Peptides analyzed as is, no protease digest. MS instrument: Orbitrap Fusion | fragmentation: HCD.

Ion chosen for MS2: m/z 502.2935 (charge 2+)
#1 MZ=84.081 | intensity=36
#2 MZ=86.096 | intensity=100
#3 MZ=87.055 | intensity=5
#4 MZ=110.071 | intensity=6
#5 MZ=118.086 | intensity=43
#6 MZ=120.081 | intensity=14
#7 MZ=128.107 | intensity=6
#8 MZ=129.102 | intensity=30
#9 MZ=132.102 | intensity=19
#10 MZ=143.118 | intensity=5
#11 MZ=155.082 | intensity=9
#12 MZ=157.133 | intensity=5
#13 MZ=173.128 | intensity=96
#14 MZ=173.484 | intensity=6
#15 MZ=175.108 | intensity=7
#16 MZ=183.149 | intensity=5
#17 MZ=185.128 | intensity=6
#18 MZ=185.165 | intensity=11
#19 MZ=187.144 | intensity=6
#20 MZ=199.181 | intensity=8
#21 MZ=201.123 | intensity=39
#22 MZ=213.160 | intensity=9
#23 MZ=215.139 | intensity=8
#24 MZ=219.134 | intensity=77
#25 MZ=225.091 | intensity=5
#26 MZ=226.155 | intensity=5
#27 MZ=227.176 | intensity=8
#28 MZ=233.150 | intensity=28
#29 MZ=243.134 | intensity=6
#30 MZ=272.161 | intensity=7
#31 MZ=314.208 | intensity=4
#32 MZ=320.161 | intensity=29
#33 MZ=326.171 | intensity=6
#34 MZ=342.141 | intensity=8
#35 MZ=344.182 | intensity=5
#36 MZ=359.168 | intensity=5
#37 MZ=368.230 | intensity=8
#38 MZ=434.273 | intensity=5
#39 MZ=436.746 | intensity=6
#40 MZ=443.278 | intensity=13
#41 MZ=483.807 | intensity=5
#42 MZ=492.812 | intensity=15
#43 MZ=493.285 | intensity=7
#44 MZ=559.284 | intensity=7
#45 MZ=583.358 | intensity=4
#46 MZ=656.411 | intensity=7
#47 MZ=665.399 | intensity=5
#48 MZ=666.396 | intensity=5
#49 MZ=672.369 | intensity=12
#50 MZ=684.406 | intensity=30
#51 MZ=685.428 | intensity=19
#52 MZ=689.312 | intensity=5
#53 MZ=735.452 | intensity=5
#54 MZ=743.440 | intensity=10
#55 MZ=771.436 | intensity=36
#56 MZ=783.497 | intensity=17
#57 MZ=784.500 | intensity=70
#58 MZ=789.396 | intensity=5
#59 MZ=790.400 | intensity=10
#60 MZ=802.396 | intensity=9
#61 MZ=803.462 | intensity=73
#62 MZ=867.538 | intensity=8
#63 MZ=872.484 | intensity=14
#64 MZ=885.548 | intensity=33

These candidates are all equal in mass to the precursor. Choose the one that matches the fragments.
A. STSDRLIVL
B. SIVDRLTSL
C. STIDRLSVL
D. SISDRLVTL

Choice D, SISDRLVTL.

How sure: strong, 95%
Fragment annotation:
mz,ion
132.102,y1+
233.150,y2+
803.462,y7+
201.123,b2+
559.284,b5+
672.369,b6+
771.436,b7+
872.484,b8+
436.746,b8++
215.139,y2-H2O+
314.208,y3-H2O+
173.128,a2+
743.440,a7+
493.285,prec-H2O++
185.165,internal LV-CO
213.160,internal LV
359.168,internal SDR
86.096,immonium L/I